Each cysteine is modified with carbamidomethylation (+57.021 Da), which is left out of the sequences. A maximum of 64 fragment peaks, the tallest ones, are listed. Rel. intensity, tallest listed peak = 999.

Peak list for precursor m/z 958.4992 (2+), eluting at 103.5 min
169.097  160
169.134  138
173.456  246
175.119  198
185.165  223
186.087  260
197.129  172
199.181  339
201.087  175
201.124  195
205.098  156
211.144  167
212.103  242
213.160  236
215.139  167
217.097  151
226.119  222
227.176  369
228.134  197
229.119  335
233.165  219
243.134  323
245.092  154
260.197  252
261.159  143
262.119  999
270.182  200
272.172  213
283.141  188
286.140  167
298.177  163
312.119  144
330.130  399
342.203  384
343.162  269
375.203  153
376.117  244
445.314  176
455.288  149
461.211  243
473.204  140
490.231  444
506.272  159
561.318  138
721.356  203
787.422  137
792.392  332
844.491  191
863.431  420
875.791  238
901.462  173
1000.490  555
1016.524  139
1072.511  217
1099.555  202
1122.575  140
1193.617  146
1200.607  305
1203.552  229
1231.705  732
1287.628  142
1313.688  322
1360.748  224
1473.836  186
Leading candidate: FNIDILTVHAAGGSEMLK
Estimated probability: 99%
Mods: none
Formula: C85H138N22O26S
Monoisotopic mass: 1914.9873 Da
Error: -1.8 ppm
Matched intensity: 37%
Backbone bonds with an ion: 11 of 17
Protein match: Orotidine 5'-phosphate decarboxylase (pyrF, Q8RG83)
Location: 79-96
Taxon: Fusobacterium nucleatum
Precursor neutral mass: 1914.984 Da
Stretches of unproven order: F1-N2, G12-M16, L17-K18
Fragment ions:
169.097  160 [?]
169.134  138 [?]
173.456  246 [?]
175.119  198 [?]
185.165  223 [?]
186.087  260 [int. AGG]
197.129  172 [?]
199.181  339 [?]
201.087  175 [?]
201.124  195 [?]
205.098  156 [?]
211.144  167 [?]
212.103  242 [?]
213.160  236 [?]
215.139  167 [?]
217.097  151 [?]
226.119  222 [?]
227.176  369 [?]
228.134  197 [?]
229.119  335 [?]
233.165  219 [?]
243.134  323 [?]
245.092  154 [b2-NH3]
260.197  252 [y2]
261.159  143 [?]
262.119  999 [b2]
270.182  200 [?]
272.172  213 [?]
283.141  188 [?]
286.140  167 [?]
298.177  163 [?]
312.119  144 [?]
330.130  399 [?]
342.203  384 [int. IDI]
343.162  269 [int. NID]
375.203  153 [b3]
376.117  244 [?]
445.314  176 [?]
455.288  149 [int. IDIL]
461.211  243 [int. SEML]
473.204  140 [b4-NH3]
490.231  444 [b4]
506.272  159 [?]
561.318  138 [?]
721.356  203 [y7]
787.422  137 [?]
792.392  332 [y8]
844.491  191 [?]
863.431  420 [y9]
875.791  238 [?]
901.462  173 [?]
1000.490  555 [y10]
1016.524  139 [?]
1072.511  217 [?]
1099.555  202 [y11]
1122.575  140 [?]
1193.617  146 [?]
1200.607  305 [y12]
1203.552  229 [?]
1231.705  732 [?]
1287.628  142 [?]
1313.688  322 [y13]
1360.748  224 [?]
1473.836  186 [?]

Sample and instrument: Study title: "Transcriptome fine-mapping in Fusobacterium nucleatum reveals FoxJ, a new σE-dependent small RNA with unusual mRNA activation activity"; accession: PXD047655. Material from Fusobacterium nucleatum subsp. nucleatum ATCC 23726 was analysed. Sample conditions: strain: ATCC 23726; material: cells; genome: NZ_CP028109.1. Protease used: trypsin. MS/MS on Orbitrap Fusion, fragmentation by HCD.